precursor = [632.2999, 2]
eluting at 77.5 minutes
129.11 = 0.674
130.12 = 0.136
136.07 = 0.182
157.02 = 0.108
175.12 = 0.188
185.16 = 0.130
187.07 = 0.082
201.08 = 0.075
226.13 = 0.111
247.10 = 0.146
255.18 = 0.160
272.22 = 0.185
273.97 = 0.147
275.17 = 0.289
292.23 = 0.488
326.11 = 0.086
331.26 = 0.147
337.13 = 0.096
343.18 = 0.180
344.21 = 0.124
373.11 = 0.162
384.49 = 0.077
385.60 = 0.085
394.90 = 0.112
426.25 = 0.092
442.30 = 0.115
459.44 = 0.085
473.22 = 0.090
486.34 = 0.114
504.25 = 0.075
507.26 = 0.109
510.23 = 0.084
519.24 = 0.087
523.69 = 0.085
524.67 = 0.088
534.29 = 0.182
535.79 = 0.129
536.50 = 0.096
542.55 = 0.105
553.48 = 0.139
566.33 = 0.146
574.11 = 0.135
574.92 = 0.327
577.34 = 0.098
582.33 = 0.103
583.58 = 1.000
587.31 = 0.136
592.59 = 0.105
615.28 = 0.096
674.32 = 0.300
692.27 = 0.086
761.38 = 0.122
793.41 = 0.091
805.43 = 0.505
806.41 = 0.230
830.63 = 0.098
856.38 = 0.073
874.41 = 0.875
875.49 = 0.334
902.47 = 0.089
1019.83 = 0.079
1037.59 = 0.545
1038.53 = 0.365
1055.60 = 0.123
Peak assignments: y1 +R = 175.12, y2 +P = 272.22, y3 +T = 373.11, y4 +L = 486.34, y5 +T = 587.31, y6 +S = 674.32, y7 +M = 805.43, b2 +KY = 292.23, y1-H2O = 157.02, y2-NH3 = 255.18, y8-H3PO4 = 874.41, y9-H3PO4 = 1037.59, b2-NH3 = 275.17, b7-H3PO4 = 793.41, precursor-H3PO4(2+) = 583.58, Y immonium = 136.07, y7 M+1 = 806.41, y8-H3PO4 M+1 = 875.49, y9-H3PO4 M+1 = 1038.53
Best candidate: KYS[Phospho]MSTLTPR
Match confidence: 0.99
Elemental formula: C51H87N14O19PS; Monoisotopic mass: 1262.5730 Da; Explained intensity: 53%; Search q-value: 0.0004; Species: Saccharomyces cerevisiae; Order not shown by the fragments: K1-Y2

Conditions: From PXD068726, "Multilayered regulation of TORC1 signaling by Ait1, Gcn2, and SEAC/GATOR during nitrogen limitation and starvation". Sampled organism(s): Saccharomyces cerevisiae. Digestion protease: trypsin. Instrument | Orbitrap Fusion Lumos. Fragment masses are of low resolution, good to about 0.5 m/z.